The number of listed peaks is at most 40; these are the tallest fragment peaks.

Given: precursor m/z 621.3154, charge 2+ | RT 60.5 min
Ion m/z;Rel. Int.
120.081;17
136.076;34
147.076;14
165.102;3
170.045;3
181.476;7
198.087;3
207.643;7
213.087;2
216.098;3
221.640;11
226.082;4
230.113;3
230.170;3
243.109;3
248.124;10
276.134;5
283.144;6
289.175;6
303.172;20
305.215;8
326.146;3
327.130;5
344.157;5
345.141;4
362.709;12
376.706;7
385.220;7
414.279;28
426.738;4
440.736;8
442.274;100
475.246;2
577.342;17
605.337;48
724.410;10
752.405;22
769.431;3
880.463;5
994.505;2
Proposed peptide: [TMTpro]-HYFQNTQ
Probability: 99%
Lower-ranked matches: nothing close
Modifications: a TMTpro tag on the N-terminus | Molecular formula: C50[13C]7H81N13[15N]2O16 | Bonds covered: 6 of 6 | Neutral mass: 1240.616 Da | Cleavage: one end was not made by the enzyme
Ion assignments:
mz,ion
442.27,b1
605.34,b2
136.08,imm Y
414.28,a1
752.41,b3
120.08,imm F
577.34,a2
147.08,y1
724.41,a3
248.12,y2
440.74,b4²⁺
305.22,cleaved tag
276.13,internal FQ
880.46,b4
344.16,y3-H2O
345.14,y3-NH3
230.11,y2-H2O
216.10,internal NT
243.11,internal QN
198.09,internal NT-H2O
994.51,b5

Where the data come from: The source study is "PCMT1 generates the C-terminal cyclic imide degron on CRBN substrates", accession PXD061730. Species in the dataset: Homo sapiens and Mus musculus. Experimental condition: run type: fraction series; material: hippocampus; tmt channels: wild type and Crbn knockout mice (4 each); fraction: 14. The protease used was trypsin. Instrument and fragmentation method: Orbitrap Eclipse, HCD.